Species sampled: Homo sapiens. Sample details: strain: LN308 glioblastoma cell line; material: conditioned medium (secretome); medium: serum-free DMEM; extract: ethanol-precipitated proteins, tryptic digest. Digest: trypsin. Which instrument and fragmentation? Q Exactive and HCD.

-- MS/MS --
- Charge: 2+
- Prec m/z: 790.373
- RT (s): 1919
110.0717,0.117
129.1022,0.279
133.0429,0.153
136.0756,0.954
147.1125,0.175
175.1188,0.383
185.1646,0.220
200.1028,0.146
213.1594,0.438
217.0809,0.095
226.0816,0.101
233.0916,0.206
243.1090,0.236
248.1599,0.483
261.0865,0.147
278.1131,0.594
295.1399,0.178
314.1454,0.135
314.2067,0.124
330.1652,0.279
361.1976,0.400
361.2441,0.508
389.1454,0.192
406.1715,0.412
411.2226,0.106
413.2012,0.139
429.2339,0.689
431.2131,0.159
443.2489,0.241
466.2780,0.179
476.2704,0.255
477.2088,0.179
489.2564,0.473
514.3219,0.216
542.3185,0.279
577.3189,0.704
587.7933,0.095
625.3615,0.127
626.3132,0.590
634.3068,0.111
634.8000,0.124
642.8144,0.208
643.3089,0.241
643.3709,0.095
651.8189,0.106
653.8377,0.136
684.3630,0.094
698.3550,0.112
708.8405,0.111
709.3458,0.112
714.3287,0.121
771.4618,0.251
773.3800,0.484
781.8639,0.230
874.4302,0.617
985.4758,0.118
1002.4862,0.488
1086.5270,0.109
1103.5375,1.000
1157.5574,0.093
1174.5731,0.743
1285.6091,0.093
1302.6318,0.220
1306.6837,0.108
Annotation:
y(1) +R	175.1188
y(2) +W	361.1976
y(3) +Q	489.2564
y(4) +H	626.3132
y(5) +F	773.3800
y(6) +T	874.4302
y(7) +Q	1002.4862
y(8) +T	1103.5375
y(9) +A	1174.5731
y(9)^2	587.7933
y(10) +Q	1302.6318
y(10)^2	651.8189
y(11)^2 +N	708.8405
b(2) +YN	278.1131
b(3) +Q	406.1715
b(4) +A	477.2088
y(9)-NH3	1157.5574
y(10)-NH3	1285.6091
y(10)-H2O^2	642.8144
y(10)-NH3^2	643.3089
b(2)-NH3	261.0865
b(3)-NH3	389.1454
p-NH3^2	781.8639
internal QA	200.1028
internal NQ	243.1090
internal NQA	314.1454
imm. H	110.0717
imm. Y	136.0756
y(11)^2 M+1	709.3458
Suggested sequence: YNQATQTFHQWR 99%
Mods: none
Elemental formula: C71H98N22O20
Calculated mass: 1578.7328 Da
Cleavages seen: 11 of 11
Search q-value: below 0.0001
From protein: Protein enabled homolog (ENAH, Q8N8S7)
Residues: 70-81
Species: Homo sapiens
Observed mass: 1578.731 Da
Order taken from the database: none